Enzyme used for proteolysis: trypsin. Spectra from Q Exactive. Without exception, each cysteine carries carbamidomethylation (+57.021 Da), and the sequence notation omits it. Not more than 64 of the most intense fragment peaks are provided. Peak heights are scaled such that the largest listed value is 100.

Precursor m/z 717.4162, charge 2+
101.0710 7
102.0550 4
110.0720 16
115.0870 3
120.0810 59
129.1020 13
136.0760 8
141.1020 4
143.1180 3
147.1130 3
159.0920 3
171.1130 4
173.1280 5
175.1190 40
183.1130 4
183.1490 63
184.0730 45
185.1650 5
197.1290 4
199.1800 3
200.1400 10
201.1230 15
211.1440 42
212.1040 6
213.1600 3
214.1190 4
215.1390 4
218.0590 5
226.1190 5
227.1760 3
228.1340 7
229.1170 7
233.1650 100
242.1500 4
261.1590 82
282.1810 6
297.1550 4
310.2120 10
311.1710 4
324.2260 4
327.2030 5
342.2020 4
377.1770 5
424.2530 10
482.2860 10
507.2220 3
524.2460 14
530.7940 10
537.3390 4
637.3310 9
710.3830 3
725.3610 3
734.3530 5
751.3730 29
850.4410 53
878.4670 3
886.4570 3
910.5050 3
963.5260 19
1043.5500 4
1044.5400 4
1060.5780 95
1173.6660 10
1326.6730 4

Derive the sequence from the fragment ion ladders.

The precursor at m/z 717.4162, charge 2+, has a neutral mass of 1432.818 Da.

y ladder, starting at 19.018 for water plus a proton, read from the C-terminus:
y1 175.1190: +156.1012 = R
y3 377.1770: +202.0580 = possibly A + M, or D + S
y4 524.2460: +147.0690 = F
y5 637.3310: +113.0850 = L/I
y6 751.3730: +114.0420 = N
y7 850.4410: +99.0680 = V
y8 963.5260: +113.0850 = L/I
y9 1060.5780: +97.0520 = P
y10 1173.6660: +113.0880 = L/I
From the final y ion to the whole peptide (MH+): 260.16 = possibly F + L/I

Sequence with mass gaps: [gap 260.16]LPLVNLF[gap 202.0580]R. Mass does not tell L from I, so L stands for either.

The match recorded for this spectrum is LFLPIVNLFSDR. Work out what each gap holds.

The gap of 260.16 is LF, calculated 260.152.
The gap of 202.0580 is SD, calculated 202.059.
Calculated mass 1432.808 Da; observed 1432.818 Da.

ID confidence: high
Matched peaks: imm F 120.0810, y1 175.1190, internal-LP-CO 183.1490, internal-IV-CO 185.1650, internal-NL-CO 200.1400, internal-LP 211.1440, internal-IV 213.1600, internal-VN 214.1190, internal-NL 228.1340, a2 233.1650, b2 261.1590, internal-PIV 310.2120, internal-LPI 324.2260, internal-IVN 327.2030, y3 377.1770, internal-PIVN 424.2530, y4-NH3 507.2220, y4 524.2460, y9(2+) 530.7940, internal-PIVNL 537.3390, y5 637.3310, y6-NH3 734.3530, y6 751.3730, y7 850.4410, y8 963.5260, y9-NH3 1043.5500, y9 1060.5780, y10 1173.6660